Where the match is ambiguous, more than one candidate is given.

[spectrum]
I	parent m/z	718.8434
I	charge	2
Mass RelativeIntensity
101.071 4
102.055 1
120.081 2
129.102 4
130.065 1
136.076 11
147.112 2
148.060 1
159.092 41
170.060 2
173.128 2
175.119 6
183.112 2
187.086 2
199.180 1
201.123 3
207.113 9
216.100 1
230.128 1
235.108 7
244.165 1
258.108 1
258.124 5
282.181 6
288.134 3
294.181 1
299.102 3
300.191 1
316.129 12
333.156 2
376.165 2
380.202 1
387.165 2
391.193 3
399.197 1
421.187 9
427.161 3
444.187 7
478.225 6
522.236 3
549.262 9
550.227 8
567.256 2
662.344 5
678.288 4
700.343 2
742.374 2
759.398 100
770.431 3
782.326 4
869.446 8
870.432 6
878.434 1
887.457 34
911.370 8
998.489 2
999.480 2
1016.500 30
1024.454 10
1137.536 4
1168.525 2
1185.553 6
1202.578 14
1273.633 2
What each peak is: 175.119 y1 | 391.193 y3 | 478.225 y4 | 549.262 y5 | 662.344 y6 | 759.398 y7 | 380.202 y7^2+ | 887.457 y8 | 1016.500 y9 | 1202.578 y10 | 235.108 b2 | 421.187 b3 | 550.227 b4 | 678.288 b5 | 742.374 y7-NH3 | 869.446 y8-H2O | 998.489 y9-H2O | 999.480 y9-NH3 | 1185.553 y10-NH3 | 207.113 a2 | 522.236 a4 | 230.128 internal AW-CO | 258.108 internal EQ | 258.124 internal AW | 282.181 internal PIA | 288.134 internal WE-CO | 316.129 internal WE | 387.165 internal AWE | 444.187 internal WEQ | 101.071 imm(Q) | 102.055 imm(E) | 136.076 imm(Y) | 159.092 imm(W)
Sequence: YAWEQPIASSER
P(correct): 99%
Mods: none
Calculated mass: 1435.6732 Da
Error: -0.7 ppm
Intensity explained: 81%
Bond coverage: 9 of 11
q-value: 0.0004
Observed mass: 1435.672 Da

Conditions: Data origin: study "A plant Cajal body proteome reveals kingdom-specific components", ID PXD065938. Taxon: Nicotiana benthamiana. Peptides were generated by digestion with trypsin. The peak lists were processed by MaxQuant, which moves fragments of known charge to their 1+ m/z.